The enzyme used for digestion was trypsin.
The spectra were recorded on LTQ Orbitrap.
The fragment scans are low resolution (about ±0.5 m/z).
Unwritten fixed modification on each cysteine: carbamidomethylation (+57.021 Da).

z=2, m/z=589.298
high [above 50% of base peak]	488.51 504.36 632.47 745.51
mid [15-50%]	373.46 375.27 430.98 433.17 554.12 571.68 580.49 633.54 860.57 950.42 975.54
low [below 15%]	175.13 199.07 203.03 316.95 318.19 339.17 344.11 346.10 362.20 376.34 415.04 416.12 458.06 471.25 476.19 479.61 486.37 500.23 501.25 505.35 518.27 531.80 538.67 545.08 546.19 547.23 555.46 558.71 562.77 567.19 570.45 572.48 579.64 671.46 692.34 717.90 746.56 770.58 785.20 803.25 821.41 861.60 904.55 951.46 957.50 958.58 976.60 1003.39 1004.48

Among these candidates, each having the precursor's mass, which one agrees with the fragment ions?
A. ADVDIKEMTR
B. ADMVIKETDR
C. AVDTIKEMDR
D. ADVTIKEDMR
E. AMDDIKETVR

Choose E, AMDDIKETVR. How many b and y ions does each candidate match? 3 for A, 6 for B, 6 for C, 5 for D and 19 for E.

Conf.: near certain
Marked peaks: 632.47 is y5, 488.51 is y8^2+, 504.36 is y4, 745.51 is y6, 975.54 is y8, 554.12 is y9^2+, 375.27 is y3, 633.54 is y5 isotope, 580.49 is precursor-18^2+, 433.17 is b4, 860.57 is y7, 373.46 is y6^2+, 430.98 is y7^2+, 976.60 is y8 isotope, 746.56 is y6 isotope, 518.27 is a5, 546.19 is b5, 505.35 is y4 isotope, 803.25 is b7, 203.03 is b2, 415.04 is b4-18, 957.50 is y8-18, 318.19 is b3, 861.60 is y7 isotope, 486.37 is y4-18, 1003.39 is b9, 547.23 is b5 isotope, 904.55 is b8, 376.34 is y3 isotope, 416.12 is b4-18 isotope